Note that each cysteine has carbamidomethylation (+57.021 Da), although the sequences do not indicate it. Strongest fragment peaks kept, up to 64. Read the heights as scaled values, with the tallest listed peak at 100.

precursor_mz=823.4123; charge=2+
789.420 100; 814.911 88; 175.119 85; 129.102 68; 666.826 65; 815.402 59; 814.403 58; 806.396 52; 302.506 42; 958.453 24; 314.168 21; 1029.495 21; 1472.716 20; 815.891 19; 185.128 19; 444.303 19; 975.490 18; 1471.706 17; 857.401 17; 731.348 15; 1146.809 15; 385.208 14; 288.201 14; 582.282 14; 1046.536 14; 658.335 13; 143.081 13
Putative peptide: LAEASQAADESERIR - near certain
Mods: none
Elemental formula: C66H112N22O27
Monoisotopic mass: 1644.8067 Da
Neutral mass: 1644.810 Da
Order not shown by the fragments: L1-A2, S5-Q6, A8-D9, E10-E12
Labelled peaks:
143.081,internal-AA
175.119,y1
185.128,b2
288.201,y2
314.168,b3
385.208,b4
444.303,y3
582.282,b6-18
666.826,y12(2+)
731.348,y13(2+)
789.420,y6
814.403,precursor-18(2+)
814.911,precursor-17(2+)
857.401,b9
958.453,y8-17
975.490,y8
1029.495,y9-17
1046.536,y9
1471.706,b14
1472.716,b14 13C

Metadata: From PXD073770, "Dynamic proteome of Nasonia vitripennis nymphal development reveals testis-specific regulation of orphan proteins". The sample analysed here came from Nasonia vitripennis. Digestion of the proteins employed trypsin. Instrument of acquisition: Q Exactive HF.